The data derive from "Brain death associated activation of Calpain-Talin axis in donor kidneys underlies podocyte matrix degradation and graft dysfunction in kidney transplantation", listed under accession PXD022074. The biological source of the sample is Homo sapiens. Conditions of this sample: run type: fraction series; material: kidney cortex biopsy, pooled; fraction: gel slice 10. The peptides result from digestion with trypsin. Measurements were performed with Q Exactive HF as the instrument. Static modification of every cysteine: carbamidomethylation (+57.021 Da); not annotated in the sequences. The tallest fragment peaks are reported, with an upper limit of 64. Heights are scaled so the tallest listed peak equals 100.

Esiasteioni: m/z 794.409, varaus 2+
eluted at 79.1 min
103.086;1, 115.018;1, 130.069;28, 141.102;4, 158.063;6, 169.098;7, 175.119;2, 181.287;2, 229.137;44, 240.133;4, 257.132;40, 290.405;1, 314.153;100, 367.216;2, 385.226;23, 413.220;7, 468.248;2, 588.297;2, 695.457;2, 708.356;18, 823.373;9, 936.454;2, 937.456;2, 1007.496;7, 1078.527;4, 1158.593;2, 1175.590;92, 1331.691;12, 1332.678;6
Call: [Delta:H(2)C(2)]-MVGVPAALDMMLTGR
Estimated probability: 0.85
Other contenders: nothing close
Monoisotopic mass: 1586.7983 Da; Share of listed intensity explained: 96%; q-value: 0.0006; Protein: Trifunctional enzyme subunit alpha, mitochondrial (HADHA, P40939); Neutral mass: 1586.803 Da
Labelled peaks:
- 175.12: y1
- 708.36: y6
- 823.37: y7
- 936.45: y8
- 1007.50: y9
- 1078.53: y10
- 1175.59: y11
- 588.30: y11++
- 1331.69: y13
- 158.06: b1
- 257.13: b2
- 314.15: b3
- 413.22: b4
- 130.07: a1
- 229.14: a2
- 385.23: a4
- 141.10: int(PA-CO)
- 169.10: int(PA)
- 240.13: int(PAA)
- 468.25: int(PAALD)
- 937.46: y8 isotope